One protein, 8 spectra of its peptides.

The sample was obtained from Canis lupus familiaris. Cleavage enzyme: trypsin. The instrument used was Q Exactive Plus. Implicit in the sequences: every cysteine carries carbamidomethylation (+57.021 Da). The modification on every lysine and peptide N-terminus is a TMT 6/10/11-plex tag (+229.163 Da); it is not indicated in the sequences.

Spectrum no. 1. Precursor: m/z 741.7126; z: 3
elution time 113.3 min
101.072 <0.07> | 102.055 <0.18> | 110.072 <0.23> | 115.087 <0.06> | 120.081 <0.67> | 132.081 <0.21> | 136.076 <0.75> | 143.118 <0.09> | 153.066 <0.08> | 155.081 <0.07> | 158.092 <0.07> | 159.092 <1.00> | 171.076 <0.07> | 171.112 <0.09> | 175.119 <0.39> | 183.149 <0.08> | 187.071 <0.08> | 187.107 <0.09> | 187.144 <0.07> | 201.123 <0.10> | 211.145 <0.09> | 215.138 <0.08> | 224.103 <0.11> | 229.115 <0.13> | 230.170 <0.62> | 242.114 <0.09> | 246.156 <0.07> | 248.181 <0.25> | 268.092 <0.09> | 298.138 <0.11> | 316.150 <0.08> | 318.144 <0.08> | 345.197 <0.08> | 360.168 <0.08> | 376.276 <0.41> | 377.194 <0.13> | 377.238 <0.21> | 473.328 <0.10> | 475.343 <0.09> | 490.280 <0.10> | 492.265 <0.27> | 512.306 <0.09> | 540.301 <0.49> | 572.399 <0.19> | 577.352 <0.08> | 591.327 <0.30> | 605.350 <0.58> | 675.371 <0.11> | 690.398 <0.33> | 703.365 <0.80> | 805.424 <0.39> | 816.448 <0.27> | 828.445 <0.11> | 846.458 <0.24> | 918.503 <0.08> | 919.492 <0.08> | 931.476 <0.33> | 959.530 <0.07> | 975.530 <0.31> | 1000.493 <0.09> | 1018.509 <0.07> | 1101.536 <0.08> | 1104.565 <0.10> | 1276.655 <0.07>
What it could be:
- FYYIDSTEGLDVTIMAR: 0.99
Fragment matches:
- 102.055: imm. E
- 120.081: imm. F
- 136.076: imm. Y
- 143.118: int(GL-CO)
- 158.092: y1-NH3+
- 171.112: int(GL)
- 175.119: y1+
- 187.071: int(EG)
- 187.144: int(TI-CO)
- 201.123: int(VT)
- 215.138: int(TI)
- 230.170: whole tag
- 246.156: y2+
- 298.138: int(IDS-H2O)
- 316.150: int(IDS)
- 360.168: y3-NH3+
- 377.194: y3+
- 377.238: b1+
- 490.280: y4+
- 512.306: a2+
- 540.301: b2+
- 591.327: y5+
- 675.371: a3+
- 690.398: y6+
- 703.365: b3+
- 805.424: y7+
- 816.448: b4+
- 918.503: y8+
- 931.476: b5+
- 975.530: y9+
- 1000.493: b6-H2O+
- 1018.509: b6+
- 1101.536: b7-H2O+
- 1104.565: y10+

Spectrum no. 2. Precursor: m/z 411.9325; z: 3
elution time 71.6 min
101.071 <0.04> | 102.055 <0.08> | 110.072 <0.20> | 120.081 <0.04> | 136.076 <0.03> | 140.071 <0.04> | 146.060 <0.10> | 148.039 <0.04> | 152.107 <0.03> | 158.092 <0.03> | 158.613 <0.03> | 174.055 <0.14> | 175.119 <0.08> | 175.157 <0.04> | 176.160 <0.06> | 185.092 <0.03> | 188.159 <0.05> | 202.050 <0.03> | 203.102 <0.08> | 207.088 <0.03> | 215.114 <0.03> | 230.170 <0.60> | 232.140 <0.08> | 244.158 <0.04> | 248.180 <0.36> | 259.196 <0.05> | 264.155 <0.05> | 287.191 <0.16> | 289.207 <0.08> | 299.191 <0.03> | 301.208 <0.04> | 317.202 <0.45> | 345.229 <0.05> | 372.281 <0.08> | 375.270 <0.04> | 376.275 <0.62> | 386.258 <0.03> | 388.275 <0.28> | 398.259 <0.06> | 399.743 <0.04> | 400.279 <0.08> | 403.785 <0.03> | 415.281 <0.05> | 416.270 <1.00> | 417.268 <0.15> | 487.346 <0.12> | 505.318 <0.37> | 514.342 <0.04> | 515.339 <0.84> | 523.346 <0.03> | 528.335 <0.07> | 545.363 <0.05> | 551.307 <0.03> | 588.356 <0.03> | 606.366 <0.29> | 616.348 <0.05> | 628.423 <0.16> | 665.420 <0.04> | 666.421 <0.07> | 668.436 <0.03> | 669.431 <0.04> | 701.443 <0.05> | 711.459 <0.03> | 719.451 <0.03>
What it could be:
- SVVLTEK: 0.99
Fragment matches:
- 102.055: imm. E
- 230.170: whole tag
- 244.158: y2-H2O++
- 289.207: a1+
- 317.202: b1+
- 376.275: y1+
- 388.275: a2+
- 398.259: b2-H2O+
- 416.270: b2+
- 487.346: a3+
- 505.318: y2+
- 515.339: b3+
- 588.356: y3-H2O+
- 606.366: y3+
- 628.423: b4+
- 701.443: y4-H2O+
- 711.459: b5-H2O+
- 719.451: y4+

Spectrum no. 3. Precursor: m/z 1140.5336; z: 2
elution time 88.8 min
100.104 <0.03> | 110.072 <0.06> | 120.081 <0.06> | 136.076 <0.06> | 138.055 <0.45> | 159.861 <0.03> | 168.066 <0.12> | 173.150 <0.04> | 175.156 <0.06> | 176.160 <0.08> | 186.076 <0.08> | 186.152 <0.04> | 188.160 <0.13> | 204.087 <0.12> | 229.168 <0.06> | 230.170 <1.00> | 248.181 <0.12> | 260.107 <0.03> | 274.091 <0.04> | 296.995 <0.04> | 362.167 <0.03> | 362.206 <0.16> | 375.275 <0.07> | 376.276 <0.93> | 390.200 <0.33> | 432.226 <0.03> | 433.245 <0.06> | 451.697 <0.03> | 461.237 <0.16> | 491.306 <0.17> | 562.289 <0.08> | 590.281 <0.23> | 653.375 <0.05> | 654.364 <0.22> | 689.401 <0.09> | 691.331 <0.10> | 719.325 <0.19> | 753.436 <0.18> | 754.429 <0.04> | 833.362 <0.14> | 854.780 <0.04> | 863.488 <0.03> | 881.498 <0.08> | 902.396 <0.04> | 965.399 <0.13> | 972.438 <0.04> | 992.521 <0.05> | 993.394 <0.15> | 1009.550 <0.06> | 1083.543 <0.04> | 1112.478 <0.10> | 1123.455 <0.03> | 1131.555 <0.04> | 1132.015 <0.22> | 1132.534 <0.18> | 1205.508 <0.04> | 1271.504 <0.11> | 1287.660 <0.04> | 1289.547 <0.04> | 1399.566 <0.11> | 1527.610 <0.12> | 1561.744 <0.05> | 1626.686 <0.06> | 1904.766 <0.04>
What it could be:
- CAEENCFMQQVYDK: 0.99
Fragment matches:
- 120.081: imm. F
- 136.076: imm. Y
- 230.170: whole tag
- 260.107: int(MQ)
- 362.206: a1+
- 376.276: y1+
- 390.200: b1+
- 433.245: a2+
- 461.237: b2+
- 491.306: y2+
- 562.289: a3+
- 590.281: b3+
- 654.364: y3+
- 691.331: a4+
- 719.325: b4+
- 753.436: y4+
- 833.362: b5+
- 863.488: y5-H2O+
- 881.498: y5+
- 965.399: a6+
- 992.521: y6-NH3+
- 993.394: b6+
- 1009.550: y6+
- 1132.015: p-NH3++
- 1271.504: b8+
- 1287.660: y8+
- 1399.566: b9+
- 1527.610: b10+
- 1561.744: y10+
- 1626.686: b11+
- 1904.766: b13+

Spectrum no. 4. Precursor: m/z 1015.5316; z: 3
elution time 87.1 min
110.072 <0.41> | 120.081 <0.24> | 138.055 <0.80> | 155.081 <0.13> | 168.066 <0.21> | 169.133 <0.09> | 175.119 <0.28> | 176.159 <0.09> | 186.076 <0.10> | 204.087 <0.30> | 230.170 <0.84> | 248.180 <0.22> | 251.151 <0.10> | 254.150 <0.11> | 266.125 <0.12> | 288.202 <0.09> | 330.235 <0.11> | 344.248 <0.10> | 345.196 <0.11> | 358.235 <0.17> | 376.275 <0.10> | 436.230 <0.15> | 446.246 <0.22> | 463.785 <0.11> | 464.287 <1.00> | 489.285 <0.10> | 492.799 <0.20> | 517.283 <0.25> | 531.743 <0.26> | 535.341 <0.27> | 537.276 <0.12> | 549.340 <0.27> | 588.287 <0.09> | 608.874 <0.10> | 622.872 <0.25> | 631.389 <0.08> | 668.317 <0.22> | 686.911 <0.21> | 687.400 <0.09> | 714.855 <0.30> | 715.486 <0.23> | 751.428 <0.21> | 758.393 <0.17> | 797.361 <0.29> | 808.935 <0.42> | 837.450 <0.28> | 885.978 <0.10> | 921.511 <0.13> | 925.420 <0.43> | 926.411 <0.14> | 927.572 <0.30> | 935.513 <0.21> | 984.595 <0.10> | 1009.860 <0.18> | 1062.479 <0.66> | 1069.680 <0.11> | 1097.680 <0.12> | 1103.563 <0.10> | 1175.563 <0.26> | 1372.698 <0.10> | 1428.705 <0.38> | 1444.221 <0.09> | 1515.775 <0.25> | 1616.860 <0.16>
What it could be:
- QKPDGIFQEDGPVIHQEMTGGFR: 0.99
Fragment matches:
- 110.072: imm. H
- 120.081: imm. F
- 155.081: int(GP)
- 175.119: y1+
- 230.170: whole tag
- 251.151: int(IH)
- 254.150: int(GPV)
- 266.125: int(HQ)
- 330.235: a1+
- 436.230: y4+
- 464.287: b4++
- 492.799: b5++
- 531.743: y9++
- 537.276: y5+
- 549.340: b6++
- 588.287: y10++
- 622.872: b7++
- 668.317: y6+
- 686.911: b8++
- 714.855: y13++
- 715.486: b2+
- 751.428: b9++
- 797.361: y7+
- 808.935: b10++
- 837.450: b11++
- 885.978: b12++
- 925.420: y8+
- 927.572: b4+
- 935.513: b13++
- 984.595: b5+
- 1009.860: p-NH3+++
- 1062.479: y9+
- 1069.680: a6+
- 1097.680: b6+
- 1175.563: y10+
- 1428.705: y13+
- 1616.860: b10+

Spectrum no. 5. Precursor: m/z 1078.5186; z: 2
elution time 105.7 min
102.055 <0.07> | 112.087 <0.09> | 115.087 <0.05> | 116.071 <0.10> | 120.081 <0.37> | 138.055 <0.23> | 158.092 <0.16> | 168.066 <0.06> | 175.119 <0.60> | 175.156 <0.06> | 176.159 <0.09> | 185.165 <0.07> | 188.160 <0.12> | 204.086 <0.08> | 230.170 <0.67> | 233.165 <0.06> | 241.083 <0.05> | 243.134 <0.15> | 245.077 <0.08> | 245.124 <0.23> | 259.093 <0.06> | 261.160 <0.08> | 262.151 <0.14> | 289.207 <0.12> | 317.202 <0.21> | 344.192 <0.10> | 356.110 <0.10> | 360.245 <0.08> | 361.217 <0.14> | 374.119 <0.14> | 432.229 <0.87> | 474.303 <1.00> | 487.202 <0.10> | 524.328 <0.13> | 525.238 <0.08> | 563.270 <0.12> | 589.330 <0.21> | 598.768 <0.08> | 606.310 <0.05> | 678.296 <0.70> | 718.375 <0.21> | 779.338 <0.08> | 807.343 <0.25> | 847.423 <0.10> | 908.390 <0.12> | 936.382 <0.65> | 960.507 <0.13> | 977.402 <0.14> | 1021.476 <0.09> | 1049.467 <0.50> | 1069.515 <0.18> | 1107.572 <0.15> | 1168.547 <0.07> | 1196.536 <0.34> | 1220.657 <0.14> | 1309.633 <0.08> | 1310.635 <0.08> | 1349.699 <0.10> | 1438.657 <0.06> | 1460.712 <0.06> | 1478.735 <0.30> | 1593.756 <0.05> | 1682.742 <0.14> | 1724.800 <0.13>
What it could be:
- SDMDEELFLEEDIVSR: 0.99
Fragment matches:
- 102.055: imm. E
- 112.087: imm. R-NH3
- 120.081: imm. F
- 158.092: y1-NH3+
- 175.119: y1+
- 230.170: whole tag
- 233.165: int(LF-CO)
- 241.083: int(EE-H2O)
- 243.134: int(EL)
- 245.077: int(DE)
- 245.124: y2-NH3+
- 259.093: int(EE)
- 261.160: int(LF)
- 262.151: y2+
- 289.207: a1+
- 317.202: b1+
- 344.192: y3-NH3+
- 356.110: int(DEE-H2O)
- 361.217: y3+
- 374.119: int(DEE)
- 432.229: b2+
- 474.303: y4+
- 487.202: int(DEEL)
- 563.270: b3+
- 589.330: y5+
- 678.296: b4+
- 718.375: y6+
- 807.343: b5+
- 847.423: y7+
- 908.390: a6+
- 936.382: b6+
- 960.507: y8+
- 1021.476: a7+
- 1049.467: b7+
- 1069.515: p-H2O++
- 1107.572: y9+
- 1168.547: a8+
- 1196.536: b8+
- 1220.657: y10+
- 1309.633: b9+
- 1310.635: b9+ M+1
- 1349.699: y11+
- 1438.657: b10+
- 1460.712: y12-H2O+
- 1478.735: y12+
- 1593.756: y13+
- 1682.742: b12+
- 1724.800: y14+

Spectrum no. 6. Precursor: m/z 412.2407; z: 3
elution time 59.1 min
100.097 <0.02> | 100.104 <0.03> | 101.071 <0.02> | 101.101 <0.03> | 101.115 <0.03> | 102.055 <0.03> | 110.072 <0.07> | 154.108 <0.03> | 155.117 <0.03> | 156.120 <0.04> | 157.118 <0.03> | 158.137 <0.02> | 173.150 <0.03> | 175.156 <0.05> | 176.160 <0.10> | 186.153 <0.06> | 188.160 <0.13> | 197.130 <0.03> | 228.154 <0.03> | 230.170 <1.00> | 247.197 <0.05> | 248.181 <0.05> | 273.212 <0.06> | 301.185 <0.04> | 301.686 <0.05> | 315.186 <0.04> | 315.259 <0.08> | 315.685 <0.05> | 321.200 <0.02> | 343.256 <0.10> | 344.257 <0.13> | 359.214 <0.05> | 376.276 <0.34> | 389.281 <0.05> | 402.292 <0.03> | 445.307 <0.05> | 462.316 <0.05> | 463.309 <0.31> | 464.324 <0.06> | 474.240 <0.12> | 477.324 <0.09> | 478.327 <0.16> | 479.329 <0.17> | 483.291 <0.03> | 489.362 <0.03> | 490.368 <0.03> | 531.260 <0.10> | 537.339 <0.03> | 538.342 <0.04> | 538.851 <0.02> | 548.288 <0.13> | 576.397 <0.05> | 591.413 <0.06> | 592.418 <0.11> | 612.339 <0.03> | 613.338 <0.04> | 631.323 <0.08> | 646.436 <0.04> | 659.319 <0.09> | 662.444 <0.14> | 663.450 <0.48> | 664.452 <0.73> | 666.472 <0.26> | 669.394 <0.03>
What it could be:
- EDGQLSK: 0.98
Fragment matches:
- 101.071: imm. Q
- 102.055: imm. E
- 230.170: whole tag
- 359.214: b1+
- 376.276: y1+
- 463.309: y2+
- 474.240: b2+
- 531.260: b3+
- 576.397: y3+
- 631.323: a4+
- 659.319: b4+

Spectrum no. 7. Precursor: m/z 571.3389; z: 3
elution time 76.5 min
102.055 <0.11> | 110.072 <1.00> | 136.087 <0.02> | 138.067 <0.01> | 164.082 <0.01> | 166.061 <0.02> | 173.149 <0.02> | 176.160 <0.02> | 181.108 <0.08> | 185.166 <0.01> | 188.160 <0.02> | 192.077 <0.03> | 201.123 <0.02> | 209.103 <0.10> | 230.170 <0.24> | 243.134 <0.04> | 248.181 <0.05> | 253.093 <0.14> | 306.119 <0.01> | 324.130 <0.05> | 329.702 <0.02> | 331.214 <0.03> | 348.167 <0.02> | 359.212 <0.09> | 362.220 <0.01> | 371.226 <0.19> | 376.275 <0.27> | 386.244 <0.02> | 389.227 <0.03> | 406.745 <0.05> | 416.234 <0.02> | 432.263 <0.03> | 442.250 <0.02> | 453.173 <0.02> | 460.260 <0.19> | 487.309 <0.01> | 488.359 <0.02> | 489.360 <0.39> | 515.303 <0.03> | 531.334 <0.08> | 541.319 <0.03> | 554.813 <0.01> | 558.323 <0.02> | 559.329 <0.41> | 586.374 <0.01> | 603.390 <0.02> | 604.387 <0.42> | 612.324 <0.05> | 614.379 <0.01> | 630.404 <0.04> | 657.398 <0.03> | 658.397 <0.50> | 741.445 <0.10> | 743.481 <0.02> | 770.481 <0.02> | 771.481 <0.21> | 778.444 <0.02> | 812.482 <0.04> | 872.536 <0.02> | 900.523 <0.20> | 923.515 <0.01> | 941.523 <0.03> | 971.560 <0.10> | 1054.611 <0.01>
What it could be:
- ETVVLEAHDLK: 0.99
Fragment matches:
- 102.055: imm. E
- 110.072: imm. H
- 181.108: int(AH-CO)
- 201.123: int(TV)
- 209.103: int(AH)
- 230.170: whole tag
- 243.134: int(LE)
- 253.093: int(HD)
- 324.130: int(AHD)
- 331.214: a1+
- 359.212: b1+
- 362.220: y4-H2O++
- 371.226: y4++
- 376.275: y1+
- 406.745: y5++
- 432.263: a2+
- 442.250: b2-H2O+
- 453.173: int(EAHD)
- 460.260: b2+
- 489.360: y2+
- 531.334: a3+
- 541.319: b3-H2O+
- 554.813: b8++
- 559.329: b3+
- 586.374: y3-H2O+
- 604.387: y3+
- 612.324: b9++
- 630.404: a4+
- 658.397: b4+
- 741.445: y4+
- 771.481: b5+
- 812.482: y5+
- 900.523: b6+
- 923.515: y6-H2O+
- 941.523: y6+
- 971.560: b7+
- 1054.611: y7+

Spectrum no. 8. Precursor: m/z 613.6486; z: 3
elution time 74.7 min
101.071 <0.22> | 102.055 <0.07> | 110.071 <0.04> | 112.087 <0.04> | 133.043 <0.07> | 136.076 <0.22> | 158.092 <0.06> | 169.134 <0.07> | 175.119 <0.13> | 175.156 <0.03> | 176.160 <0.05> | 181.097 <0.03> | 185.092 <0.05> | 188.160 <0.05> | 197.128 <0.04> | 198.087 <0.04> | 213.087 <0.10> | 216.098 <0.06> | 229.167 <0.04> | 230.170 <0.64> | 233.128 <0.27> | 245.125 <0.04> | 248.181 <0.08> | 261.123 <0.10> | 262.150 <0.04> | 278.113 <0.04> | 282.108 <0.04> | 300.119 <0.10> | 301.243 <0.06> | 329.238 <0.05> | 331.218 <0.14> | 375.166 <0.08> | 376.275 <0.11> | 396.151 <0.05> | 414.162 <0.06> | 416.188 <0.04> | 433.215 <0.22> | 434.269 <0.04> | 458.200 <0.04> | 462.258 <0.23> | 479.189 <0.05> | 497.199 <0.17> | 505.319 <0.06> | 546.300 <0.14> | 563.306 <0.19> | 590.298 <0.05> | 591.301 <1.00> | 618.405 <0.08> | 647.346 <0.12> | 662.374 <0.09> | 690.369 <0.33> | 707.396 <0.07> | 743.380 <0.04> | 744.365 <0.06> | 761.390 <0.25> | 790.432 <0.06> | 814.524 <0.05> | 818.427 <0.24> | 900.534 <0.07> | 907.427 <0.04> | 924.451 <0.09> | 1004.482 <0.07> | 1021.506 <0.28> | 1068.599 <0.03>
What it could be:
- TMEVQPYNTIGNSR: 0.99
Fragment matches:
- 101.071: imm. Q
- 102.055: imm. E
- 112.087: imm. R-NH3
- 136.076: imm. Y
- 158.092: y1-NH3+
- 175.119: y1+
- 198.087: int(NT-H2O)
- 216.098: int(NT)
- 230.170: whole tag
- 233.128: int(PY-CO)
- 245.125: y2-NH3+
- 261.123: int(PY)
- 262.150: y2+
- 278.113: int(YN)
- 331.218: b1+
- 375.166: int(PYN)
- 416.188: y4-NH3+
- 433.215: y4+
- 462.258: b2+
- 546.300: y5+
- 563.306: a3+
- 591.301: b3+
- 647.346: y6+
- 662.374: a4+
- 690.369: b4+
- 743.380: y7-H2O+
- 744.365: y7-NH3+
- 761.390: y7+
- 790.432: a5+
- 818.427: b5+
- 907.427: y8-NH3+
- 924.451: y8+
- 1004.482: y9-NH3+
- 1021.506: y9+

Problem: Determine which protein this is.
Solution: Complement C3 (C3, A0A8C0NYP3).